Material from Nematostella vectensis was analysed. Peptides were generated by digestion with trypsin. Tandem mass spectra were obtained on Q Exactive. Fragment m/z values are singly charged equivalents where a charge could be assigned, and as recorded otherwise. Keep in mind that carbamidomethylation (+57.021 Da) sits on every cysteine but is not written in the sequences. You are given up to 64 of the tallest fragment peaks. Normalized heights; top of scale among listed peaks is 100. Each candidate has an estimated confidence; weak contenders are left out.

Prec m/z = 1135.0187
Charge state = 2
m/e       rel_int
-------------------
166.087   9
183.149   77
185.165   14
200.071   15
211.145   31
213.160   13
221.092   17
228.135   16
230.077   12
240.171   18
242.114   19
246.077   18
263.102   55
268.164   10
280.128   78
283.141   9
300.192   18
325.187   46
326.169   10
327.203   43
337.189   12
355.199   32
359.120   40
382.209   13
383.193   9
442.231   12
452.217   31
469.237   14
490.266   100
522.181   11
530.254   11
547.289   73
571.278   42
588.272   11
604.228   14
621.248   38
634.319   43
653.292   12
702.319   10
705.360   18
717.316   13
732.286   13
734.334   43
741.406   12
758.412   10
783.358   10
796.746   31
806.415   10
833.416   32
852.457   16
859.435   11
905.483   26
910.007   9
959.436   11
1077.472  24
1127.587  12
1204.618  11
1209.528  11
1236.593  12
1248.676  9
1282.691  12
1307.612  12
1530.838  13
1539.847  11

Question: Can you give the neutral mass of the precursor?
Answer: 2268.023 Da, which is the difference m/z − 1.00728 multiplied by 2.

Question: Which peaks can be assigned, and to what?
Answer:
166.087 y1
280.128 y2
490.266 y4
547.289 y5
634.319 y6
705.360 y7
1307.612 y12
213.160 b2
327.203 b3
442.231 b4
571.278 b5
734.334 b6
833.416 b7
1077.472 b9
263.102 y2-NH3
530.254 y5-NH3
717.316 b6-NH3
185.165 a2
183.149 int(PI-CO)
211.145 int(PI)
228.135 int(LN)
230.077 int(ND)
242.114 int(SGP)
268.164 int(GPI)
325.187 int(PIN)
355.199 int(SGPI)
359.120 int(NDE)
382.209 int(GPIN)
522.181 int(NDEY)

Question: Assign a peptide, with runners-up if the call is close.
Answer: LVNDEYVEDMLNEASGPINF
Est. probability: 99%

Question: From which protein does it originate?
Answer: EF-hand domain-containing protein (NEMVEDRAFT_v1g184228, A7S0P5), residues 40 to 59.

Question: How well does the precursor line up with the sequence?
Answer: Calculated m/z 1135.0201 implies an error of -1.2 ppm.

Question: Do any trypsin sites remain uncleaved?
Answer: No site was missed.